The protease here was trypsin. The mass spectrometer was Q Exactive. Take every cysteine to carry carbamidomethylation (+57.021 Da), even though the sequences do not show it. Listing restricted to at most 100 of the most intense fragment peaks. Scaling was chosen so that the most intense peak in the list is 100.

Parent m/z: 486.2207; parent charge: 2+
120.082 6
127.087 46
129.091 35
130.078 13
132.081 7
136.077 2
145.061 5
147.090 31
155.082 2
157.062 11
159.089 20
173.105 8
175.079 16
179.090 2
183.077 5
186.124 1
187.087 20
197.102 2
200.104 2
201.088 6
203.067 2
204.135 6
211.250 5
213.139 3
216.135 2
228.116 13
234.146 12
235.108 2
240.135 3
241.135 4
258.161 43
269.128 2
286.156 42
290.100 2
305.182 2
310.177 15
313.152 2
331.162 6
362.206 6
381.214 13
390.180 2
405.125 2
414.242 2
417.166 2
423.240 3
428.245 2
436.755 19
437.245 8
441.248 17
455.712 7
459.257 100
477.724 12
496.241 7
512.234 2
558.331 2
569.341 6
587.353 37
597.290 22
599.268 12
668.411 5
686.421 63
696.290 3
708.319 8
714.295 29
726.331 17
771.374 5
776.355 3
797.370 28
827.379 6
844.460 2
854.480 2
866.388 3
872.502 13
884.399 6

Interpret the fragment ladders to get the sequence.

The precursor at m/z 486.2207, charge 2+, has a neutral mass of 970.427 Da.

In the y series, reading runs from the C-terminus and begins at water plus a proton (19.018):
y2 234.146: +215.128 = a gap that may be K + S (this step gives no order)
y3 381.214: +147.068 = F
y4 496.241: +115.027 = D
y5 597.290: +101.049 = T
y6 726.331: +129.041 = E
y7 797.370: +71.039 = A
y8 884.399: +87.029 = S
How far from the last y ion to MH+? 87.04 = S

Result: SSAETDF<gap 215.128>, incomplete where a mass is shown.

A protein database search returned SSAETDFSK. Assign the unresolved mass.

SK weighs 215.127, for the gap of 215.128.
The peptide's calculated mass is 970.424 Da.

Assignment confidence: 99%
Peak labels: {"234.146": "y(2)", "381.214": "y(3)", "496.241": "y(4)", "597.290": "y(5)", "726.331": "y(6)", "797.370": "y(7)", "884.399": "y(8)", "216.135": "y(2)-H2O", "708.319": "y(6)-H2O", "390.180": "y(7)-H2O++", "866.388": "y(8)-H2O", "157.062": "b(2)-H2O", "120.082": "Imm-F"}
Likely interfering peptide: VWVKPGTGK (2+, m/z 486.29): y(2) 204.135, b(2) 286.156, y(3) 305.182, y(4) 362.206, y(5) 459.257, y(6) 587.353, y(7) 686.421, y(8) 872.502